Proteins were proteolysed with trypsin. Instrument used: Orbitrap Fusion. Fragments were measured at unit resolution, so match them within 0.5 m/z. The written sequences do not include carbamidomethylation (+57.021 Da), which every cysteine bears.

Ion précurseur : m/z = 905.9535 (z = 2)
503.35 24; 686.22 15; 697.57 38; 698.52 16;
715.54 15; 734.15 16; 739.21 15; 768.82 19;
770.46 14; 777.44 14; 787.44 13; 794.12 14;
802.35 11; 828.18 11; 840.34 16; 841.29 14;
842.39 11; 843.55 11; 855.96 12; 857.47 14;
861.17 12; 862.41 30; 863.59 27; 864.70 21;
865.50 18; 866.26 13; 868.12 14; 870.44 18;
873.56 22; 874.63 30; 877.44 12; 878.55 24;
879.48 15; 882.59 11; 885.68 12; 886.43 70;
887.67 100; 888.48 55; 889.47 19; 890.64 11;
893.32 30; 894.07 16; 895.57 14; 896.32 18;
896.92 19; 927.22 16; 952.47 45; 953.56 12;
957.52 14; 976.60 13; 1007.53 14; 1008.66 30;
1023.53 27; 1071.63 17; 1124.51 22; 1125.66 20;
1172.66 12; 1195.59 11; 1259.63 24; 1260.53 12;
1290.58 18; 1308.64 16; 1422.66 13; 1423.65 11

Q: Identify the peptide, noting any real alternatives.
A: GTVFM[+15.9949]STNNGALVDIGAK
Probability: 99%

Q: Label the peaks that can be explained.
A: y13 = 1259.63 | y5 = 503.35 | precursor-H2O++ = 896.92 | b13-H2O = 1290.58 | y11 = 1071.63 | b13 = 1308.64 | y7 = 715.54 | y10 = 957.52 | y15++ = 777.44 | y17++ = 877.44 | y13 iso1 = 1260.53 | y12 = 1172.66 | y9 = 843.55